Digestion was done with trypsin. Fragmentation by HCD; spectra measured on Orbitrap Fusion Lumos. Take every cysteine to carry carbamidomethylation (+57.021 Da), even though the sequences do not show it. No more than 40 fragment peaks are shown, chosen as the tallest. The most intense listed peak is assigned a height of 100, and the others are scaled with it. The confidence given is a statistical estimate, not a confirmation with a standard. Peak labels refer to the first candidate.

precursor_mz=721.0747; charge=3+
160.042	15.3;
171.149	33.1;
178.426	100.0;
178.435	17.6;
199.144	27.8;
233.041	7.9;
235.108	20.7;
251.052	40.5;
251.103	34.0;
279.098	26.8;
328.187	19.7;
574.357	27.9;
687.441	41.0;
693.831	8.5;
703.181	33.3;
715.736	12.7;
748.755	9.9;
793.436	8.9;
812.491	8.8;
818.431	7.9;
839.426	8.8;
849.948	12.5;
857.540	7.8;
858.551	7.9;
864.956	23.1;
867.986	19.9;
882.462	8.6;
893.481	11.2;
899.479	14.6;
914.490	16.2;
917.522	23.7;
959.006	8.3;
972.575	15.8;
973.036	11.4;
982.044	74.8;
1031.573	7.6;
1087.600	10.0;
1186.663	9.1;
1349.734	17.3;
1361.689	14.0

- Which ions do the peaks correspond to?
  574.357,y5
687.441,y6
857.540,y8
972.575,y9
1087.600,y10
1186.663,y11
1349.734,y12
867.986,y16^2
917.522,y17^2
982.044,y18^2
1031.573,y19^2
199.144,b2
328.187,b3
812.491,b8
1361.689,b13
973.036,y18-H2O^2
171.149,a2
858.551,y8 13C

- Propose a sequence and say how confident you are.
  VVEVGSKIYVDDGLISLQVK - 0.99

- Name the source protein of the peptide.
  Pyruvate kinase PKM (PKM, P14618), residues 167 to 186.